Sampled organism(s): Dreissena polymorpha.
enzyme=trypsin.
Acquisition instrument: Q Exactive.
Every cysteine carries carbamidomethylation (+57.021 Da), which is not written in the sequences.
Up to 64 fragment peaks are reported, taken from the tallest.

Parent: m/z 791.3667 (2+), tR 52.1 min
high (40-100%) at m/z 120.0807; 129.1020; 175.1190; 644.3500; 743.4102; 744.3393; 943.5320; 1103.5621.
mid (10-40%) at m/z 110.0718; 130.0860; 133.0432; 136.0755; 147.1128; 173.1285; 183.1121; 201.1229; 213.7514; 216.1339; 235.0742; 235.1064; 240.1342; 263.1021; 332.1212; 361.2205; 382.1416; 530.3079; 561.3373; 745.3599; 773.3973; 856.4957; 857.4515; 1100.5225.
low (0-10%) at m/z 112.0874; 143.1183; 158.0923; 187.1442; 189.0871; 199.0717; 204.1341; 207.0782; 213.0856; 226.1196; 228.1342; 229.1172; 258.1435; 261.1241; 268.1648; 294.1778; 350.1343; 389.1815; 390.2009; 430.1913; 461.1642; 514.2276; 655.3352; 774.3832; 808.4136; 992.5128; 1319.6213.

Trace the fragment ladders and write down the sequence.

The precursor sits at m/z 791.3667 with charge 2+, so the neutral mass is 1580.719 Da.

y series, C-terminal end first, starting from the mass of water plus a proton (19.018):
y1 175.1190: +156.1012 = R
y(n) 530.3079: +355.1889 = an unresolved gap
y(n) 644.3500: +114.0421 = N
y(n) 743.4102: +99.0602 = V
y(n) 856.4957: +113.0855 = L/I
y(n) 943.5320: +87.0363 = S
y(n) 1103.5621: +160.0301 = C(+57.02)
y(n) 1319.6213: +216.0592 = a gap that may be D + T, or E + S (this step gives no order)
From the last y ion up to MH+: 262.10 = a gap that may be D + F (this step gives no order)

Stepping through the b ions from the N-terminus, beginning from a proton (1.007):
b2 263.1021: +262.0948 = a gap that may be D + F, or M + M (this step gives no order)
b3 350.1343: +87.0322 = S

Joining the ladders at b 350.1343 and y 1103.5621: 129.04 = E

Partial sequence: <gap 262.0948>SECSLVN<gap 355.1889>R. Read L as L or I.

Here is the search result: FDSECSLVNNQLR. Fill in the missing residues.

262.0948: FD, 262.095 by calculation
355.1889: NQL, 355.186 by calculation
Whole peptide: calculated 1580.725 Da, measured 1580.719.

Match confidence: firm, 99%
Fragment assignments:
- 120.0807: imm. F
- 943.5320: y8
- 175.1190: y1
- 743.4102: y6
- 1103.5621: y9
- 644.3500: y5
- 856.4957: y7
- 201.1229: int SL
- 263.1021: b2
- 173.1285: int SL-CO
- 332.1212: b3-H2O
- 530.3079: y4
- 133.0432: imm. C(cam)
- 183.1121: int SL-H2O
- 235.1064: a2
- 350.1343: b3
- 1319.6213: y11
- 112.0874: imm. R-NH3
- 461.1642: b4-H2O
- 158.0923: y1-NH3